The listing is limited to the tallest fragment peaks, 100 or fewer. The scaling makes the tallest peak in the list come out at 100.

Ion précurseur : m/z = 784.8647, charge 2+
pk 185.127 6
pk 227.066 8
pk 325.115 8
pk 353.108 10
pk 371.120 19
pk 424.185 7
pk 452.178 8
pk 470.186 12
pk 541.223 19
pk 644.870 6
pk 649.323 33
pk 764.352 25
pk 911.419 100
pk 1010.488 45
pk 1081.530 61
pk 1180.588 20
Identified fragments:
649.32 → y6
764.35 → y7
911.42 → y8
1010.49 → y9
1081.53 → y10
1180.59 → y11
227.07 → b2-H2O
371.12 → b4-H2O
470.19 → b5-H2O
541.22 → b6-H2O
Interpretation: EDGSVAVFDATNSTR (high, 90%)
Precursor error: +2.2 ppm | Matched intensity: 88% | Backbone bonds with an ion: 6 of 14 | Source protein: Fructose-2,6-bisphosphatase (FBP26, P32604) | Position in protein: 96-110

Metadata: Origin (species): Saccharomyces cerevisiae. Recorded for this sample: material: whole cell lysate, affinity pulldown eluate; medium: YPD; time: mid-exponential phase. Protease used: trypsin. Tandem mass spectra were obtained on Q Exactive.